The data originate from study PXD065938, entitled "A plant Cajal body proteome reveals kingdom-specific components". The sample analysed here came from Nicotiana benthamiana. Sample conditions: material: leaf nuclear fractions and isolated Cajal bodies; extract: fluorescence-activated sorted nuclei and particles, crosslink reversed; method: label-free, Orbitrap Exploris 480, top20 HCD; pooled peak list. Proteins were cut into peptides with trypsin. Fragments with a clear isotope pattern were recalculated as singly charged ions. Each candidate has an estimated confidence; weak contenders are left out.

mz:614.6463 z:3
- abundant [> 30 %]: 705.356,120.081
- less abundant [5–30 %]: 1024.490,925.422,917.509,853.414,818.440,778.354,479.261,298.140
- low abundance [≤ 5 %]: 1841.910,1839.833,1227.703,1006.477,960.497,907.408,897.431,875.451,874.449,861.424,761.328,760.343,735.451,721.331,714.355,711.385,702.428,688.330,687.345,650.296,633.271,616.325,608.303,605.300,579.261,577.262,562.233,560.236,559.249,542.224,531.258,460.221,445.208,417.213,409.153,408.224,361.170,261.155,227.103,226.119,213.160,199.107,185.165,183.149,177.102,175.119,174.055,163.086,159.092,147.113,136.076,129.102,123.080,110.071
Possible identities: {"W[Trp->Kynurenin]AM[Oxidation]LGAAGFVIPEAFNK": 0.90}
Chemical formula: C86H128N20O23S; Monoisotopic mass: 1840.9182 Da; Precursor error: -0.6 ppm; Explained intensity: 82%; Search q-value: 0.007
Annotated peaks: 120.081 (F immonium); 129.102 (y1-H2O); 147.113 (y1); 159.092 (W immonium); 163.086 (a1); 185.165 (int VI-CO); 199.107 (int PE-CO); 213.160 (int VI); 227.103 (int PE); 261.155 (y2); 298.140 (int PEA); 408.224 (y3); 409.153 (b3); 445.208 (int PEAF); 479.261 (y4); 559.249 (int PEAFN); 579.261 (b5); 608.303 (y5); 650.296 (b6); 687.345 (y6-H2O); 688.330 (y6-NH3); 705.356 (y6); 714.355 (b8-CH4SO); 721.331 (b7); 760.343 (b8-H2O); 778.354 (b8); 818.440 (y7); 861.424 (b9-CH4SO); 897.431 (a9); 907.408 (b9-H2O); 917.509 (y8); 925.422 (b9); 960.497 (b10-CH4SO); 1006.477 (b10-H2O); 1024.490 (b10)